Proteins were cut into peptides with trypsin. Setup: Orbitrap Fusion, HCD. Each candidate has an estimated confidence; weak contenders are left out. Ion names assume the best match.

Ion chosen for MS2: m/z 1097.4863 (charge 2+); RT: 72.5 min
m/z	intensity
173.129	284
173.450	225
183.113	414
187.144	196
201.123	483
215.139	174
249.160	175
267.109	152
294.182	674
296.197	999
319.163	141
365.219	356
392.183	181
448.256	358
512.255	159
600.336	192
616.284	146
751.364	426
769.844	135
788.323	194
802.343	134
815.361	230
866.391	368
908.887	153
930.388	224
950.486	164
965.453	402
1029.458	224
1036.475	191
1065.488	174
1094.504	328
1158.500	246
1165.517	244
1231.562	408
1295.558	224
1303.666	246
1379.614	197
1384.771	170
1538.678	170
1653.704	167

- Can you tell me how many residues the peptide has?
  The peptide is 19 residues long.

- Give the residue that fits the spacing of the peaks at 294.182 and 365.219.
  The two peaks differ by 71.037; this matches alanine (A), residue mass 71.037.

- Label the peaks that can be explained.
  y2 +FK	294.182
y3 +A	365.219
y4 +M[Oxidation]	512.255
y7 +SSE	815.361
y8 +D	930.388
y9 +V	1029.458
y10 +E	1158.500
y11 +H	1295.558
b2 +VT	201.123
b9	1036.475
b10 +E	1165.517
b12 +VD	1379.614
y4-CH4SO	448.256
y7-CH4SO	751.364
y8-CH4SO	866.391
y9-CH4SO	965.453
y10-CH4SO	1094.504
y11-CH4SO	1231.562
y14-CH4SO	1538.678
y15-CH4SO	1653.704
b2-H2O	183.113
b3-H2O	296.197
a2	173.129
prec-CH4SO^2+	1065.488
int(TL-CO)	187.144
int(TL)	215.139
int(HE)	267.109
int(LYD)	392.183

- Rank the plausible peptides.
  VTLYDGSYHEVDSSEM[Oxidation]AFK
Match confidence: near certain, 99%